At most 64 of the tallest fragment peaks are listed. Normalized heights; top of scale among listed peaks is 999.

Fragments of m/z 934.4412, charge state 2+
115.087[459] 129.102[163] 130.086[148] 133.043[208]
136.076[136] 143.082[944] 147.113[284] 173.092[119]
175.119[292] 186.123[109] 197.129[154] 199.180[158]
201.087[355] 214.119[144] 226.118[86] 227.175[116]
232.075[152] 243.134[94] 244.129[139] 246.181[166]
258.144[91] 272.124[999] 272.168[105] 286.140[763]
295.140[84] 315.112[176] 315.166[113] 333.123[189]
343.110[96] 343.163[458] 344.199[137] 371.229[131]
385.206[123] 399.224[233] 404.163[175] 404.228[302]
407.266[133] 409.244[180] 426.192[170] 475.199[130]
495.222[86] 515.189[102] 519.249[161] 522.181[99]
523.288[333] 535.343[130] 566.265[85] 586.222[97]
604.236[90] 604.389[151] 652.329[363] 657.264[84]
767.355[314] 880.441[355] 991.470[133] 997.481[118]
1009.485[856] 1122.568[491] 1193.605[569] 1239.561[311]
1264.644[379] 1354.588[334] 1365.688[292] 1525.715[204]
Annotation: 115.087 = a(2); 129.102 = y(1)-H2O; 130.086 = y(1)-NH3; 133.043 = immonium C(cam); 136.076 = immonium Y; 143.082 = b(2); 147.113 = y(1); 173.092 = int. TA; 201.087 = int. AE; 232.075 = int. AC[Carbamidomethyl]; 243.134 = int. LE; 244.129 = a(3); 246.181 = y(2); 272.124 = b(3); 315.112 = int. AC[Carbamidomethyl]T-H2O; 315.166 = a(4); 333.123 = int. AC[Carbamidomethyl]T; 343.163 = b(4); 385.206 = int. AALE; 409.244 = y(3); 522.181 = int. DENY; 523.288 = y(4); 604.236 = b(6); 652.329 = y(5); 657.264 = b(7)-H2O; 767.355 = y(6); 880.441 = y(7); 991.470 = y(8)-H2O; 1009.485 = y(8); 1122.568 = y(9); 1193.605 = y(10); 1264.644 = y(11); 1365.688 = y(12); 1525.715 = y(13)
Hits:
- AAEAC[Carbamidomethyl]TAALELDENYVK 99%
Monoisotopic mass: 1866.8669 Da | Precursor mass error: +0.5 ppm | Share of listed intensity explained: 66% | Bond coverage: 15 of 16 | Organism: Spodoptera frugiperda

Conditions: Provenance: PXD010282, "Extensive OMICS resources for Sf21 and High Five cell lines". The study covers Spodoptera frugiperda and Trichoplusia ni. Sample details: strain: Sf21; material: cells; extract: tryptic peptides, high pH reversed-phase prefractionated; method: MaxQuant Andromeda peak list, HCD FTMS. The digestion used trypsin. Where isotope peaks gave a fragment's charge, it was converted to its singly charged m/z.